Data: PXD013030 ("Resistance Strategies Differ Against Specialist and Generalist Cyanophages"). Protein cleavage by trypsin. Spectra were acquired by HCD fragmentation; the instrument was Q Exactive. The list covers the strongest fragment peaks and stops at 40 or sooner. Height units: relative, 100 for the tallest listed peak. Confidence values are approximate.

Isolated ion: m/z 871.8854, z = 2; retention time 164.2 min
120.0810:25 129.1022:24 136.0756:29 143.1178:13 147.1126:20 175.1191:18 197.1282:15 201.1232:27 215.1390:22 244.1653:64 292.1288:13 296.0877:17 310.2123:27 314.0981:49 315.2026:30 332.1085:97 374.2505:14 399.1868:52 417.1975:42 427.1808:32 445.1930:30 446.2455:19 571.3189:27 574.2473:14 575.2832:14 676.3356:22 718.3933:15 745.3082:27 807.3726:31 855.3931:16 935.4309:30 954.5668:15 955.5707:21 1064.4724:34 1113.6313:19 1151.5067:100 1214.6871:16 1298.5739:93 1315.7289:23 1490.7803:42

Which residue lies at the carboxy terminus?
Lysine [K].

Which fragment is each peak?
147.1126 [y1], 244.1653 [y2], 315.2026 [y3], 446.2455 [y4], 575.2832 [y5], 676.3356 [y6], 807.3726 [y7], 935.4309 [y8], 1064.4724 [y9], 1151.5067 [y10], 1298.5739 [y11], 332.1085 [b3], 445.1930 [b4], 129.1022 [y1-18], 314.0981 [b3-18], 427.1808 [b4-18], 574.2473 [b5-18], 417.1975 [a4], 120.0810 [Imm-F]

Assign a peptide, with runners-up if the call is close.
ESDIFSEQMTEMAPK
Posterior probability: 99%
Also possible: -